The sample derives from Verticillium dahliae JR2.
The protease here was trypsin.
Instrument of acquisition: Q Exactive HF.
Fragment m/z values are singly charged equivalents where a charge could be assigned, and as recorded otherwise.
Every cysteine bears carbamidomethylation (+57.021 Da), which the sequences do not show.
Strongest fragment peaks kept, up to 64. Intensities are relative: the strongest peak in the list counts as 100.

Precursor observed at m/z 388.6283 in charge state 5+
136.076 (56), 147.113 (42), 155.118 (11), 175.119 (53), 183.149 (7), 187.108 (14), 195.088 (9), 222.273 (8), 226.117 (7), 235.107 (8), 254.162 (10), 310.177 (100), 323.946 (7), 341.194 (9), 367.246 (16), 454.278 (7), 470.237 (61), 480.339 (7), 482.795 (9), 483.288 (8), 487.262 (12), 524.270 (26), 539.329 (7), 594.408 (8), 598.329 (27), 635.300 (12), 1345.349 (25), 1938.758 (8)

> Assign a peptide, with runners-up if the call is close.
RPTDKPLRLPLQDVYK
Match probability: 99%
Alternatives: none

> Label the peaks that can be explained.
y1 (147.11), y2 (310.18), y4 (524.27), b2 (254.16), b4 (470.24), b5 (598.33), b8^2 (482.80), b9^2 (539.33), y5-17 (635.30), int. PLR (367.25), Y immonium (136.08)

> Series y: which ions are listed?
y1, y2 and y4.